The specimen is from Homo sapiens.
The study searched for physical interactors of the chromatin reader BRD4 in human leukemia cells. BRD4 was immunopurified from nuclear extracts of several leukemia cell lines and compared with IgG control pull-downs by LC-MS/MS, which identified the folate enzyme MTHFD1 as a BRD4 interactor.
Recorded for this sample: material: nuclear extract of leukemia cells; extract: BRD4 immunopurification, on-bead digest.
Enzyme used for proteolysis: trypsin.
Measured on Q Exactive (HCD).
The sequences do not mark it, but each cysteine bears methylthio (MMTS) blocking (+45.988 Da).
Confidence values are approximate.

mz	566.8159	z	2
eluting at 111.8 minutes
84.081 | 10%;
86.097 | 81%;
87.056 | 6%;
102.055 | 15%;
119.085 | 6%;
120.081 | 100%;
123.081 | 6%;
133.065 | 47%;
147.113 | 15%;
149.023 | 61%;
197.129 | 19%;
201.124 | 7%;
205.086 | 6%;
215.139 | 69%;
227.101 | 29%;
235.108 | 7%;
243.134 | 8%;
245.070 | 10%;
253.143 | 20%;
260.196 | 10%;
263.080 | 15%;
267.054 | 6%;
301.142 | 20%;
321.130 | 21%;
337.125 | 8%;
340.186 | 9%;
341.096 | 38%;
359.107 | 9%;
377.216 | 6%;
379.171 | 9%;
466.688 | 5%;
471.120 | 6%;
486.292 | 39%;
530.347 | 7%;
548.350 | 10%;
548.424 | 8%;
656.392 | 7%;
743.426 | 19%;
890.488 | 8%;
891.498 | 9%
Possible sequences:
1) EIFSGLPELK 99%
PTMs: none
Formula: C53H85N11O16
Explained intensity: 54%
Bonds covered: 6 of 9
Organism: Homo sapiens
Precursor neutral mass: 1131.617 Da
Matched peaks:
84.081 | 10% imm(K-NH3);
86.097 | 81% imm(L/I);
87.056 | 6% none;
102.055 | 15% a1;
119.085 | 6% none;
120.081 | 100% imm(F);
123.081 | 6% none;
133.065 | 47% none;
147.113 | 15% y1;
149.023 | 61% none;
197.129 | 19% none;
201.124 | 7% none;
205.086 | 6% none;
215.139 | 69% a2;
227.101 | 29% internal-PE;
235.108 | 7% internal-FS;
243.134 | 8% b2;
245.070 | 10% none;
253.143 | 20% none;
260.196 | 10% y2;
263.080 | 15% none;
267.054 | 6% none;
301.142 | 20% none;
321.130 | 21% none;
337.125 | 8% none;
340.186 | 9% internal-LPE;
341.096 | 38% none;
359.107 | 9% none;
377.216 | 6% none;
379.171 | 9% none;
466.688 | 5% none;
471.120 | 6% none;
486.292 | 39% y4;
530.347 | 7% none;
548.350 | 10% none;
548.424 | 8% none;
656.392 | 7% y6;
743.426 | 19% y7;
890.488 | 8% y8;
891.498 | 9% none